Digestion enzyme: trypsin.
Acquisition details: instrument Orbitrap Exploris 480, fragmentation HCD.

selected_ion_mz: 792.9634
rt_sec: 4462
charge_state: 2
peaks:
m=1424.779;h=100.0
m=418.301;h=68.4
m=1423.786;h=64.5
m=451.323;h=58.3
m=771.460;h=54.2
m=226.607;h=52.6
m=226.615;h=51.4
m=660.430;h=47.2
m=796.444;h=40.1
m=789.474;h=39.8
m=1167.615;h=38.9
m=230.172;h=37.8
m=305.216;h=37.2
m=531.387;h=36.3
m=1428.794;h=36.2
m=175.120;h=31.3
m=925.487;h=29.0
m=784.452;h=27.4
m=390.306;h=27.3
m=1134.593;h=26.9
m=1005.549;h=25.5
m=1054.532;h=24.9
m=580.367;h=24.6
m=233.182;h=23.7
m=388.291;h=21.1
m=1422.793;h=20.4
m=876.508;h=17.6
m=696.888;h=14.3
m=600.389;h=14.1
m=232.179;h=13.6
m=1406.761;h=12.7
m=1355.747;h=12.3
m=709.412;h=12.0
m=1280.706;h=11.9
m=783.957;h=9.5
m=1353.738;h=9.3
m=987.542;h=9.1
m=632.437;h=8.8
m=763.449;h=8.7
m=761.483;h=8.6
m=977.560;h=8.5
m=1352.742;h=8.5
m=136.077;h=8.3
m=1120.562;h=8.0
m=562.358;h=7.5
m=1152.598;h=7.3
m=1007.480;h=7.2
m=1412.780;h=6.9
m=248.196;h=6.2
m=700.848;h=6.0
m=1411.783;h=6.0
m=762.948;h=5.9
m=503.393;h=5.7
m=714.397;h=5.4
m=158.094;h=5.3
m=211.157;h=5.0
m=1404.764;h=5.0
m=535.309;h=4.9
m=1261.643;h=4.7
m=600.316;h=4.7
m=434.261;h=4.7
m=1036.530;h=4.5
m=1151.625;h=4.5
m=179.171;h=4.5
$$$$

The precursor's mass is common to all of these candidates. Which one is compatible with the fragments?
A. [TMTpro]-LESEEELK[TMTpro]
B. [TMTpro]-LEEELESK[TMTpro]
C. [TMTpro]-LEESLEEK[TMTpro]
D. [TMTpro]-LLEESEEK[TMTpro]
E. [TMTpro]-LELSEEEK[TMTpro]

D, that is, [TMTpro]-LLEESEEK[TMTpro]. How many b and y ions match? 4 for A, 4 for B, 8 for C, 14 for D and 10 for E.

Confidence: probable
Fragment assignments:
| m/z | ion |
|---|---|
| 305.22 | intact tag |
| 390.31 | a1 |
| 418.30 | b1 |
| 451.32 | y1 |
| 503.39 | a2 |
| 531.39 | b2 |
| 562.36 | y2-18 |
| 580.37 | y2 |
| 632.44 | a3 |
| 660.43 | b3 |
| 709.41 | y3 |
| 761.48 | a4 |
| 771.46 | b4-18 |
| 783.96 | parent-18(2+) |
| 784.45 | parent-17(2+) |
| 789.47 | b4 |
| 796.44 | y4 |
| 876.51 | b5 |
| 925.49 | y5 |
| 977.56 | a6 |
| 987.54 | b6-18 |
| 1005.55 | b6 |
| 1036.53 | y6-18 |
| 1054.53 | y6 |
| 1134.59 | b7 |
| 1167.62 | y7 |